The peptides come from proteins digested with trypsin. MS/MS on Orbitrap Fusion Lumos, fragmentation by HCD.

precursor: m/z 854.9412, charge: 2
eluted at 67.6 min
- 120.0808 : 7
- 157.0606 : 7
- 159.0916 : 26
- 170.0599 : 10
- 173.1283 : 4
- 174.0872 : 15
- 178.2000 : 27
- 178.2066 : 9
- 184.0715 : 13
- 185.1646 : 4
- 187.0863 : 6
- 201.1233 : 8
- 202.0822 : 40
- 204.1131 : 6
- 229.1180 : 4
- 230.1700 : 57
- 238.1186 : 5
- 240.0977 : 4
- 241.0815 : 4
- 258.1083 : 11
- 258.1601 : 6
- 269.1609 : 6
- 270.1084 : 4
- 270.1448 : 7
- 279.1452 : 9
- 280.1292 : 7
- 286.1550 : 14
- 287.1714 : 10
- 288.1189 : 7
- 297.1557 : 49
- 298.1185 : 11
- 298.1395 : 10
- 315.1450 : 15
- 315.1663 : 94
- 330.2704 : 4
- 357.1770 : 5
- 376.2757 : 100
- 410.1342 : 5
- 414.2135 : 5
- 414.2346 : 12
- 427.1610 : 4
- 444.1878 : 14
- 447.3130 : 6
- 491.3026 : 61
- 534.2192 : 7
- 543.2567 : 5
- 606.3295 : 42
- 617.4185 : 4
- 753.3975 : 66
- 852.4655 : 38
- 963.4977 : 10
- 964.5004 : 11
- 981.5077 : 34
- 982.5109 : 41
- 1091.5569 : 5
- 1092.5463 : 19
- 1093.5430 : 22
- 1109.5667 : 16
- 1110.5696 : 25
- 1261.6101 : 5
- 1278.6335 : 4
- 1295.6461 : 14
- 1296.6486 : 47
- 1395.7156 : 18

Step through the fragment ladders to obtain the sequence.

The precursor m/z of 854.9412 at charge 2+ translates to a neutral mass of 1707.868 Da.

Reading the y ions from the C-terminus, with water plus a proton (19.018) as the start:
y1 376.2757: +357.2579 = K(+229.16)
y2 491.3026: +115.0269 = D
y3 606.3295: +115.0269 = D
y4 753.3975: +147.0680 = F
y5 852.4655: +99.0680 = V
y6 981.5077: +129.0422 = E
y7 1109.5667: +128.0590 = Q
y8 1295.6461: +186.0794 = W
Final y -> MH+: 413.23 = an unread stretch

b ladder, read from the N-terminal end, beginning with a proton (1.007):
b2 202.0822: +201.0749 = tentatively N + S, order unknown
b3 315.1663: +113.0841 = L/I
b4 414.2346: +99.0683 = V

Result: (201.0749 Da)LVWQEVFDDK[TMT6plex], incomplete where a mass is shown. Leu and Ile weigh the same, so both are written L.

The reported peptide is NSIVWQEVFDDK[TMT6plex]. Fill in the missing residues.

201.0749: NS, 201.075 by calculation
Total: 1707.867 Da calculated, 1707.868 Da from the precursor.

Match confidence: secure, 99%
Fragment matches:
120.0808 → immonium F
159.0916 → immonium W
173.1283 → internal SI-CO
174.0872 → a2
184.0715 → b2-H2O
201.1233 → internal SI
202.0822 → b2
229.1180 → internal EV
230.1700 → whole tag
240.0977 → internal QE-H2O
258.1083 → internal QE
258.1601 → internal VW-CO
286.1550 → internal VW
287.1714 → a3
297.1557 → b3-H2O
298.1395 → b3-NH3
315.1450 → internal WQ
315.1663 → b3
357.1770 → internal QEV
376.2757 → y1
414.2135 → internal VWQ
414.2346 → b4
444.1878 → internal WQE
491.3026 → y2
543.2567 → internal VWQE
606.3295 → y3
753.3975 → y4
852.4655 → y5
963.4977 → y6-H2O
964.5004 → y6-H2O isotope
981.5077 → y6
982.5109 → y6 isotope
1091.5569 → y7-H2O
1092.5463 → y7-NH3
1093.5430 → y7-NH3 isotope
1109.5667 → y7
1295.6461 → y8